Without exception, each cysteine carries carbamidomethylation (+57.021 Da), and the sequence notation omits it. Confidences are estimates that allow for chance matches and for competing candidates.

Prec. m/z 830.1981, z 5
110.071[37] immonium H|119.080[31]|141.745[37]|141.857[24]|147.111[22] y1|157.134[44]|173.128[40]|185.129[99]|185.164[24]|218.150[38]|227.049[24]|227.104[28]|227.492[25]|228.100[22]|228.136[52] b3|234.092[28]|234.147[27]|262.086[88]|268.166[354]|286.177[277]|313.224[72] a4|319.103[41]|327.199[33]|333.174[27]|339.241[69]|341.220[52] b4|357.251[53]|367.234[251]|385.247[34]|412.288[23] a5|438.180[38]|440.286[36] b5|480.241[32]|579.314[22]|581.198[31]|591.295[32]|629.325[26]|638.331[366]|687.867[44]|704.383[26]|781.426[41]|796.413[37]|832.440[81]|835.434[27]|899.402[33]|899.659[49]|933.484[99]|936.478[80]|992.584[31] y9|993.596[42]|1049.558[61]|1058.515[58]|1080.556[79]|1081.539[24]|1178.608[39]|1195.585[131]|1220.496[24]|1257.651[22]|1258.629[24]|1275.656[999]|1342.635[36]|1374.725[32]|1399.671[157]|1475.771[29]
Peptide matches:
1. LGGIVLPNDGQCHLENDVYTMSHYYDYPSIAHLVQK - 60%
Precursor neutral mass: 4145.954 Da
Another precursor seems to contribute: ALTVPELTQQVFDAK (2+, m/z 830.45): b2 185.129, y2 218.150, b3 286.177, y3 333.174, y4 480.241, y5 579.314, y7 835.434, y8 936.478, y9 1049.558, y10 1178.608, y11 1275.656, y12 1374.725, y13 1475.771

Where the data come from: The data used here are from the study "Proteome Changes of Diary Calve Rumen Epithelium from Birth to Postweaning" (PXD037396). Source organism: Bos taurus. Recorded for this sample: strain: Holstein; material: rumen epithelium. The peptides result from digestion with trypsin. Instrument used: Q Exactive HF. Fragmentation used: HCD.